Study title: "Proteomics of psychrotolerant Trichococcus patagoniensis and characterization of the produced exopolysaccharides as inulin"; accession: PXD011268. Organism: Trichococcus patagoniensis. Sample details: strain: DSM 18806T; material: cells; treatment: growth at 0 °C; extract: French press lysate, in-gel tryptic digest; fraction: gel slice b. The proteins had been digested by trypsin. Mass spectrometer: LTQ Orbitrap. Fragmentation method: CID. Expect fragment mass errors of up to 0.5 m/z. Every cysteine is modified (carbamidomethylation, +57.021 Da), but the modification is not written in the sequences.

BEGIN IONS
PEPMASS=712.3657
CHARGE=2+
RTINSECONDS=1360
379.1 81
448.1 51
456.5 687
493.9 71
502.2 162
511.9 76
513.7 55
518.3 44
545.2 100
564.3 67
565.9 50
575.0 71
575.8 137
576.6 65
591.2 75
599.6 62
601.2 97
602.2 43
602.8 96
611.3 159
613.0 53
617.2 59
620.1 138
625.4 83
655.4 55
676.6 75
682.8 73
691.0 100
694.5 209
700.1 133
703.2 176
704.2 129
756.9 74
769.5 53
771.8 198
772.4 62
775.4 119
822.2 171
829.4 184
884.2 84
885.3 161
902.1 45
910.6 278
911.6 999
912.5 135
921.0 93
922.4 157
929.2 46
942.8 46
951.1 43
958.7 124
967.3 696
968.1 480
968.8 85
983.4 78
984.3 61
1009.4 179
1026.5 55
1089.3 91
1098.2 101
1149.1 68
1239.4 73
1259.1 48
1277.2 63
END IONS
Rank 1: AITESFASDNIQK
Probability correct: 0.90
Modifications: none
Monoisotopic mass: 1422.6991 Da
Protein match: Homoserine dehydrogenase (C8U37_10196, A0A2T5IR10)
Order taken from the database: A1-E4, S5-F6, D9-K13
Marked peaks:
b5 or y4 502.2
y11-18(2+) 611.3
y5 617.2
parent-18(2+) 703.2
y6 704.2
y7 775.4
y8 or b9 922.4
y9 1009.4